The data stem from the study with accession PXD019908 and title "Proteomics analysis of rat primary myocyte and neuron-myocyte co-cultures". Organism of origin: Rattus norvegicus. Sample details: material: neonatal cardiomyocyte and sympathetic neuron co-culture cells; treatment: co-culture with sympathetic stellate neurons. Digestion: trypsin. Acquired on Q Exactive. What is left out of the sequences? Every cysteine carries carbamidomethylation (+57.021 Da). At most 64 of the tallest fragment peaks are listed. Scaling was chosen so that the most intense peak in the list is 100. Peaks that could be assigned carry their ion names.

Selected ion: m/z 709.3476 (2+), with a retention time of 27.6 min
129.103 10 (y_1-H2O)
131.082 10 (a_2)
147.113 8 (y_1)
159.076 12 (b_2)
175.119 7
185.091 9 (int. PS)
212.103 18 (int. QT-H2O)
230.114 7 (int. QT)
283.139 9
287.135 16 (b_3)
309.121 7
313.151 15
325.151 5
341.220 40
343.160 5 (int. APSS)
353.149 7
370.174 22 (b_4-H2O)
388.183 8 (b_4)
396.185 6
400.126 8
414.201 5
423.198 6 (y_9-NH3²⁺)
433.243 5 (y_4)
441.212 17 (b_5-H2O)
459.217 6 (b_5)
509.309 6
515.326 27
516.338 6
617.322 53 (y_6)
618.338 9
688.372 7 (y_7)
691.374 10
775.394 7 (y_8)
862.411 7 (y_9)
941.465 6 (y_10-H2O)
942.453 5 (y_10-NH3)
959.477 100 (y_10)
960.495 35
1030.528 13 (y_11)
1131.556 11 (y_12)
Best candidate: SAQTAPSSAPSTGQK (confidence 99%)
Molecular formula: C57H96N18O24
Calculated mass: 1416.6845 Da
Intensity explained: 65%
Bonds covered: 10 of 14
Protein: Nucleoporin 214 (Nup214, D4ACK1)
Location: 647-661
Protein's organism: Rattus norvegicus
Precursor neutral mass: 1416.681 Da
Order not shown by the fragments: S1-A2, P10-S11, T12-Q14